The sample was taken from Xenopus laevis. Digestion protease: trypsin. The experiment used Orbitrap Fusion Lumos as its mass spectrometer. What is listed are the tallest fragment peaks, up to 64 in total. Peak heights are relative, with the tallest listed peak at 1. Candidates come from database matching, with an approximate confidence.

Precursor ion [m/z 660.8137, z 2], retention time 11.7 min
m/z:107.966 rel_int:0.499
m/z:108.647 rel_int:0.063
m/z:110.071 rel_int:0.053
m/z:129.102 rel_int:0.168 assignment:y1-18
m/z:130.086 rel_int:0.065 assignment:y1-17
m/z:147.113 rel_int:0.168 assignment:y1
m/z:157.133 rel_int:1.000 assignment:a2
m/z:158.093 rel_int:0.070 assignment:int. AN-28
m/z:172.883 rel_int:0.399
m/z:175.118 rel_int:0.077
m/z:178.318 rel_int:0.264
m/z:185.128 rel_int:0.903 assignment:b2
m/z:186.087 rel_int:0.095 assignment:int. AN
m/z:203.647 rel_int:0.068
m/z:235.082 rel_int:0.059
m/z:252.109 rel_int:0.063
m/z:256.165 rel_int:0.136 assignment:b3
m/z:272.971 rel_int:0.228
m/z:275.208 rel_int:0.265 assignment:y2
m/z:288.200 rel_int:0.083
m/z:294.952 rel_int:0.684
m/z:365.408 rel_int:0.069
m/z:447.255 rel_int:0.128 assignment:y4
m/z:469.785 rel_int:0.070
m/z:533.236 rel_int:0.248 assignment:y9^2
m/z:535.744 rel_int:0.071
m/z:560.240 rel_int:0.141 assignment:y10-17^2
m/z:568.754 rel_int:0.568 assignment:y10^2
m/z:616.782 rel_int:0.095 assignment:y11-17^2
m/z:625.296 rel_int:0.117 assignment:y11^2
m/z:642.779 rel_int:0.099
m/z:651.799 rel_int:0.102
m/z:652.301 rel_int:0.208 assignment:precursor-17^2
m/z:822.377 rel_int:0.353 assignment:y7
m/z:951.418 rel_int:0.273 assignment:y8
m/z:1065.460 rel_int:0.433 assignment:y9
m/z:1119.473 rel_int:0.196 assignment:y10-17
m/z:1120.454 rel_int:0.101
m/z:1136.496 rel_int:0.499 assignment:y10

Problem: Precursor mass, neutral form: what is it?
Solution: 1319.613 Da, found by subtracting 1.00728 from the m/z and multiplying the difference by 2.

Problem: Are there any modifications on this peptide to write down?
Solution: Yes, this peptide carries carbamidomethylation on C6.

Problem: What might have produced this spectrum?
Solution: ALANEC[+57.0215]SQGDKK (prob. 99%)

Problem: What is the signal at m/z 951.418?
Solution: For m/z 951.418, the assignment is y8: the last 8 residues (ECSQGDKK), charge 1+.

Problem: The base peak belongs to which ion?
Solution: Peak m/z 157.133 -> a2: the first 2 residues (AL), charge 1+, minus CO.

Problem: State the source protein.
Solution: ATPase family, AAA domain containing 2B L homeolog isoform X1 (atad2b.L, A0A1L8GBQ6), residues 422 to 433 (other genes whose proteins hold it: 2).